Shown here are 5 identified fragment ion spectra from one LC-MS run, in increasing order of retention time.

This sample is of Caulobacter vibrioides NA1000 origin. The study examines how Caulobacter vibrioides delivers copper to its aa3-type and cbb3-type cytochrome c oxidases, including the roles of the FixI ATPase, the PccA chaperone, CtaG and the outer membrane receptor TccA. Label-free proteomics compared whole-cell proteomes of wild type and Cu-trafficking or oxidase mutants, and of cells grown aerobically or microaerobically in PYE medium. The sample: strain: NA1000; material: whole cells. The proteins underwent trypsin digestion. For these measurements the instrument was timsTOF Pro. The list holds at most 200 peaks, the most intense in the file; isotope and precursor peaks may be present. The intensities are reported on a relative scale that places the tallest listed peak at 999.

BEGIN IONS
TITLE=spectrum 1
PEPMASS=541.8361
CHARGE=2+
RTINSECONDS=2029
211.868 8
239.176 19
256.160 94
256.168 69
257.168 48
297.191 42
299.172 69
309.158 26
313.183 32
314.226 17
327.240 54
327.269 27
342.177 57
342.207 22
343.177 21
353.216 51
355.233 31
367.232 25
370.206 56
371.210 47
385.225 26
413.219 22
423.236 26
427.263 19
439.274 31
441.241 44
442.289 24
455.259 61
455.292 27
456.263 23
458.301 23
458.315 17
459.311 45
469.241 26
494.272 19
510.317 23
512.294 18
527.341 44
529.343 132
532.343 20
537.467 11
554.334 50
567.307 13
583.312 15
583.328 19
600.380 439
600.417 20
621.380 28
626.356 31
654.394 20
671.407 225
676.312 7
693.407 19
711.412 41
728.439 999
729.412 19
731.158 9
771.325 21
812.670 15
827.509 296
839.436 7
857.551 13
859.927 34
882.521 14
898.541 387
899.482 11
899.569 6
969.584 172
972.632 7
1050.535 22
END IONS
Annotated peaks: b3 (256.168) | internal-AAVG (299.172) | a4 (327.240) | b4 (355.233) | y4 (458.315) | y5 (529.343) | b7 (554.334) | y6 (600.380) | y7-17 (654.394) | y7 (671.407) | y8-17 (711.412) | y8 (728.439) | y9 (827.509) | y10 (898.541) | y11 (969.584)
Peptide: IAAVGAAAAIVR - confident, 99%
Molecular formula: C48H87N15O13 | Monoisotopic mass: 1081.6608 Da | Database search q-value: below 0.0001 | Observed mass: 1081.658 Da

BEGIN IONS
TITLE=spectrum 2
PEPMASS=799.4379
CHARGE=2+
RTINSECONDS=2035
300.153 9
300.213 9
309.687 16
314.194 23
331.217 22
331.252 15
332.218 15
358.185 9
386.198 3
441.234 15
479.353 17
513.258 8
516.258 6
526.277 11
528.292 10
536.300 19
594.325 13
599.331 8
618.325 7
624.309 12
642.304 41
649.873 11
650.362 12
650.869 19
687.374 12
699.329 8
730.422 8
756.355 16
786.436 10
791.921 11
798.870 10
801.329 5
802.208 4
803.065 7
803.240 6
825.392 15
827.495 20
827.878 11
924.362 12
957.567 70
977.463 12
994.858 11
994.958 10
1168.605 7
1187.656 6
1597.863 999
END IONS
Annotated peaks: b3 (300.153) | y2-17 (314.194) | y2 (331.217) | y4-17 (528.292) | y10^2 (536.300) | y5-17 (599.331) | b7-18 (624.309) | b7 (642.304) | y13^2 (649.873) | b8 (699.329) | b9 (756.355) | y12-17 (1168.605) | precursor (1597.863)
Peptide: IGELGGDGGLIAVDRR - fairly confident, 90%
Molecular formula: C67H116N22O23 | Monoisotopic mass: 1596.8584 Da | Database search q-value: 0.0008 | Observed mass: 1596.861 Da

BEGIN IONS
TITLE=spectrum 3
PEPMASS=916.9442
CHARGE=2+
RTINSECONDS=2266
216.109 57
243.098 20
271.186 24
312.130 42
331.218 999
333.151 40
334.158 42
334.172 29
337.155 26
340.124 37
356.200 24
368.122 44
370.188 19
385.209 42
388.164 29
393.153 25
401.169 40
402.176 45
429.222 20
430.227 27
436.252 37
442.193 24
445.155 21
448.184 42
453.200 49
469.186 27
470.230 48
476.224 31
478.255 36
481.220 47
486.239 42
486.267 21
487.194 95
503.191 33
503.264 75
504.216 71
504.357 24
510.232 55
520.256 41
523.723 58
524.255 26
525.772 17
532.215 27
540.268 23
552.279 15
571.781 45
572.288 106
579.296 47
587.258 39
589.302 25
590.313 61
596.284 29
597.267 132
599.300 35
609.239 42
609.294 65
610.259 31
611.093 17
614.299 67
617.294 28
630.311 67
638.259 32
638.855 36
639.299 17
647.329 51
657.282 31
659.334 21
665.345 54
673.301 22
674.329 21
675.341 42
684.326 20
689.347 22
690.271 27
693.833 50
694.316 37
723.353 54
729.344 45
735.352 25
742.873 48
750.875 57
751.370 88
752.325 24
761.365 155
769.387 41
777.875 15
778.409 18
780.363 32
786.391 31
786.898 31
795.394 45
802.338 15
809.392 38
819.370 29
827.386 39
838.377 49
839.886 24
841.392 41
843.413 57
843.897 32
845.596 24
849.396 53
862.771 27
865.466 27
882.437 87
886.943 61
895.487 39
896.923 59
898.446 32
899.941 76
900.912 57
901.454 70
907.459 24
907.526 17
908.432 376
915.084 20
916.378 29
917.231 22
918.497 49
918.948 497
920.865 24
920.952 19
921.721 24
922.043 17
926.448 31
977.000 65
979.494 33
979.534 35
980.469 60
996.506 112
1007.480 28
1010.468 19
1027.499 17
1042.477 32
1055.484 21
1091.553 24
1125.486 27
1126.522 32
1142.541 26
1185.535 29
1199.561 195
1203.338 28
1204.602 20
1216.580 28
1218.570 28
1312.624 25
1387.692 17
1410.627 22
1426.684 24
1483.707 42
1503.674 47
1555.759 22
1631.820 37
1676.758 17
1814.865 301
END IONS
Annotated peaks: y2 (331.218) | b3 (333.151) | y3-17 (429.222) | internal-FQGD (448.184) | a6 (476.224) | y4-17 (486.239) | b6-17 (487.194) | y4 (503.264) | b6 (504.216) | y9-17^2 (571.781) | b7-18 (599.300) | y5-17 (614.299) | b7 (617.294) | y11^2 (665.345) | b8 (674.329) | y14^2 (750.875) | y14^2 isotope (751.370) | y6-17 (761.365) | y15-17^2 (777.875) | y6 (778.409) | y15^2 (786.391) | y15^2 isotope (786.898) | b9-18 (819.370) | y16^2 (843.413) | y7-18 (907.459) | b10 (908.432) | y8 (996.506) | a11 (1027.499) | b11 (1055.484) | y9-17 (1142.541) | b12-17 (1185.535) | y10-17 (1199.561) | y10 (1216.580) | b13-18 (1312.624) | y13-17 (1426.684) | y14-17 (1483.707)
Peptide: FNAGGGLGYAFFQGDRR - confident, 99%
Molecular formula: C83H117N25O23 | Monoisotopic mass: 1831.8754 Da | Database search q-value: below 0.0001 | Observed mass: 1831.874 Da

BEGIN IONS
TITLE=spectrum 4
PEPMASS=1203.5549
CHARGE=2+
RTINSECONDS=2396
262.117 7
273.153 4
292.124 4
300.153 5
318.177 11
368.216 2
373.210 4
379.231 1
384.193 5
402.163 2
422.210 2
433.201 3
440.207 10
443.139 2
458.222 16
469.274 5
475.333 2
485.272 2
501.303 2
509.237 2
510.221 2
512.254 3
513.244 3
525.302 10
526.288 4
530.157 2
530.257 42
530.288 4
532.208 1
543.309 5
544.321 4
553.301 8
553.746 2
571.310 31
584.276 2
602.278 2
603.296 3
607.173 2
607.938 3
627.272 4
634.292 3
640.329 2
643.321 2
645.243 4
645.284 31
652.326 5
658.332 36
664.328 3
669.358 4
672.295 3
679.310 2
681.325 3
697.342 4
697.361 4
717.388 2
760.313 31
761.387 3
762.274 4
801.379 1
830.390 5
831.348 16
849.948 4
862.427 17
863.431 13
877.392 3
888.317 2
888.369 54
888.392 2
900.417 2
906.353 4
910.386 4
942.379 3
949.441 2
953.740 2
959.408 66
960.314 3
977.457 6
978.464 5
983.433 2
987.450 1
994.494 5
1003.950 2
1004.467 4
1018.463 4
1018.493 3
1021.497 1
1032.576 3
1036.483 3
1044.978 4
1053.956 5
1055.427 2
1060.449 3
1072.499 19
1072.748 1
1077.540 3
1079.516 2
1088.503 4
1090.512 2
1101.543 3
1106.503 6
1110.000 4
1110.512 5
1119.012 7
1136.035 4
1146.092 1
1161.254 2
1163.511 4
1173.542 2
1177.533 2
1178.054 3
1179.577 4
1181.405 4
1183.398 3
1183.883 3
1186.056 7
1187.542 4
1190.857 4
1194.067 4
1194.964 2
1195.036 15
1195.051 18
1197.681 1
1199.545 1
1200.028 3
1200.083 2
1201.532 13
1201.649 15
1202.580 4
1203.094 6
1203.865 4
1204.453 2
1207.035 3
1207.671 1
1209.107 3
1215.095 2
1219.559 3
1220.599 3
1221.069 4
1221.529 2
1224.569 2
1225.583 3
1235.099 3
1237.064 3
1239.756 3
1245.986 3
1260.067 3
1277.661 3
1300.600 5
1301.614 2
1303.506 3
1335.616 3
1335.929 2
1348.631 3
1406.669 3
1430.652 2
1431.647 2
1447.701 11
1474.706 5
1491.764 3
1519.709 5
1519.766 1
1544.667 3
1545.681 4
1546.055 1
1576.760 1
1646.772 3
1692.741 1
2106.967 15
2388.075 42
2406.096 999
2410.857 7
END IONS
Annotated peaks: b3 (300.153) | y3 (318.177) | y4 (433.201) | internal-DDPD (443.139) | b5 (458.222) | y5-18 (512.254) | y5 (530.257) | b6-18 (553.301) | b6 (571.310) | y6-18 (627.272) | b7-18 (640.329) | y6 (645.284) | b7 (658.332) | b8-18 (697.361) | y7 (760.313) | y8 (831.348) | b9 (862.427) | b9 isotope (863.431) | y9 (888.369) | y10-17 (942.379) | y10 (959.408) | b10 (977.457) | b10 isotope (978.464) | y21-18^2 (1044.978) | y11 (1072.499) | b11-18 (1088.503) | b11 (1106.503) | y22-17^2 (1110.000) | precursor-17^2 (1195.036) | y12 (1201.532) | y13 (1300.600) | y13 isotope (1301.614) | b14 (1447.701) | y15 (1544.667) | y15 isotope (1545.681) | b17 (1646.772) | y21 (2106.967) | precursor (2406.096)
Peptide: GLETGLSGFDEVEIAGADDPDNGK - confident, 99%
Molecular formula: C101H156N26O42 | Monoisotopic mass: 2405.0870 Da | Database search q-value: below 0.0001 | Observed mass: 2405.095 Da

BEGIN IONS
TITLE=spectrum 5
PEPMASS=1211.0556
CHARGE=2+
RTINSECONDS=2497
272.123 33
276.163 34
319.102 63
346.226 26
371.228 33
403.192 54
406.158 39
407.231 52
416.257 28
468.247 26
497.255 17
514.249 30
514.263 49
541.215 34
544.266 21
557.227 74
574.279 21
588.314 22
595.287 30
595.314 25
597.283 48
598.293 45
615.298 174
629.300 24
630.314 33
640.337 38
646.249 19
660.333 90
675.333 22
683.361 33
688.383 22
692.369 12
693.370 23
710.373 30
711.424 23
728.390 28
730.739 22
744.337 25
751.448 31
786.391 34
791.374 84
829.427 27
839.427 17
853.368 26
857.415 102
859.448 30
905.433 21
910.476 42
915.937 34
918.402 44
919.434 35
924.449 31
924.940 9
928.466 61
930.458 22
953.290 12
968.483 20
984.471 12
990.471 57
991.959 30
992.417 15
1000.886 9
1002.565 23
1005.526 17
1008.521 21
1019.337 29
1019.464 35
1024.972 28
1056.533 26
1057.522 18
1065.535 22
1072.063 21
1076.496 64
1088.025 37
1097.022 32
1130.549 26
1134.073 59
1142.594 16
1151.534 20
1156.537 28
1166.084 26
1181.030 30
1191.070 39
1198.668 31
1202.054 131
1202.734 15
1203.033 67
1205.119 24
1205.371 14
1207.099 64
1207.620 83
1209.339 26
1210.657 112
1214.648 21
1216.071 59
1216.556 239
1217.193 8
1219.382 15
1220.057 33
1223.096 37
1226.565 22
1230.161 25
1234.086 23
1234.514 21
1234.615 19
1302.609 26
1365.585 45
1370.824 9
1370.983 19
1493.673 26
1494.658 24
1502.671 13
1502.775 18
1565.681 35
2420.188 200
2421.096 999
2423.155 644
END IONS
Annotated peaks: b3 (272.123) | y4 (416.257) | b5 (514.249) | b6-18 (597.283) | b6 (615.298) | y6 (660.333) | b7-18 (710.373) | b7 (728.390) | y7 (791.374) | a8 (829.427) | b8-18 (839.427) | b8 (857.415) | y8 (919.434) | b9 (928.466) | y9 (990.471) | b10 (1056.533) | precursor-18^2 (1202.054) | y11 (1234.514) | b12 (1302.609) | y12 (1365.585) | b14 (1502.671) | precursor (2421.096)
Peptide: EAAIETLEAQMDEAQMDEAGLR - confident, 99%
Molecular formula: C98H161N27O40S2 | Monoisotopic mass: 2420.0836 Da | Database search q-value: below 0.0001 | Observed mass: 2420.097 Da